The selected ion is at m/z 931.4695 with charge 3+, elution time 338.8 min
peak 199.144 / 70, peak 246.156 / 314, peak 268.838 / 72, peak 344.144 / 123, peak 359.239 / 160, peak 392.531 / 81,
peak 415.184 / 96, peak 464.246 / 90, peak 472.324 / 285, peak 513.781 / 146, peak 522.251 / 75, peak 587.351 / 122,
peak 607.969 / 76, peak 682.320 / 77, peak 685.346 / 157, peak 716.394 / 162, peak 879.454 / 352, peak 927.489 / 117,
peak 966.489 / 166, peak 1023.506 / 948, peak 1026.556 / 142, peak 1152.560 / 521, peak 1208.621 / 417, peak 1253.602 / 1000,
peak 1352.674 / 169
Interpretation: LNDNKTQIVVEDAVTEGSYEDLLAR
Confidence: secure
Monoisotopic mass: 2791.3876 Da | Error: -0.3 ppm | Matched intensity: 87% | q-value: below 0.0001
Ions assigned: 199.14 (internal-VV) | 246.16 (y2) | 344.14 (internal-VED) | 359.24 (y3) | 415.18 (internal-VEDA) | 464.25 (b8²⁺) | 472.32 (y4) | 513.78 (b9²⁺) | 587.35 (y5) | 685.35 (b12²⁺) | 716.39 (y6) | 879.45 (y7) | 927.49 (b8) | 966.49 (y8) | 1023.51 (y9) | 1026.56 (b9) | 1152.56 (y10) | 1253.60 (y11) | 1352.67 (y12)

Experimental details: Species of origin: Trichoplax sp. H2. The sample: material: whole animals. Enzyme used for proteolysis: trypsin. Precursors were fragmented using HCD; instrument: Q Exactive.